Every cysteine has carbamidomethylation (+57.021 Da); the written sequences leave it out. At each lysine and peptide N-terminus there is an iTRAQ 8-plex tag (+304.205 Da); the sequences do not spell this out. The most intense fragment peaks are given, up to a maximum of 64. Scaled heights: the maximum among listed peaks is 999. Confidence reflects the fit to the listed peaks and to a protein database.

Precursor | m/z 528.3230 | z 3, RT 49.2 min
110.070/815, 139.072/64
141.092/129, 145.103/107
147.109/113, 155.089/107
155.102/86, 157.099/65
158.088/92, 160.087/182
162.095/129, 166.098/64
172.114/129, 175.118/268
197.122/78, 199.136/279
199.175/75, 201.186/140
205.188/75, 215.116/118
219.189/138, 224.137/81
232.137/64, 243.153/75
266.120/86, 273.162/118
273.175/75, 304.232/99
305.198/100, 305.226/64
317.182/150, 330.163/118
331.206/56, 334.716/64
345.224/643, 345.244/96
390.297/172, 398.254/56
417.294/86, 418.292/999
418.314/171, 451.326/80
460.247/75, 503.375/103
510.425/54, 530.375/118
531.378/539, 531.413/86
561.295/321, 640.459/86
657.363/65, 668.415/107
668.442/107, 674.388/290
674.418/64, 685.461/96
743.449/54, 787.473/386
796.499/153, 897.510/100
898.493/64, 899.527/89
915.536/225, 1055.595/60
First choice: LIHQLLTDIGR
Confidence: high, 99%
Modified residues: only the fixed ones
Formula: C64[13C]7H123N20[15N]O19
Theoretical neutral mass: 1581.9509 Da
Bond coverage: 10 of 10
From protein: Serine/threonine-protein kinase mTOR (Mtor, Q9JLN9)
Location: 1956-1966
Fragment matches: 175.118 y1, 232.137 y2, 345.224 y3, 460.247 y4, 561.295 y5, 674.388 y6, 787.473 y7, 915.536 y8, 418.292 b1, 531.378 b2, 668.442 b3, 796.499 b4, 215.116 y2-NH3, 657.363 y6-NH3, 897.510 y8-H2O, 898.493 y8-NH3, 390.297 a1, 330.163 internal LTD, 110.070 immonium H

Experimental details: Biological source: Mus musculus. Peptides were produced with trypsin as the protease. Instrument used: TripleTOF 5600.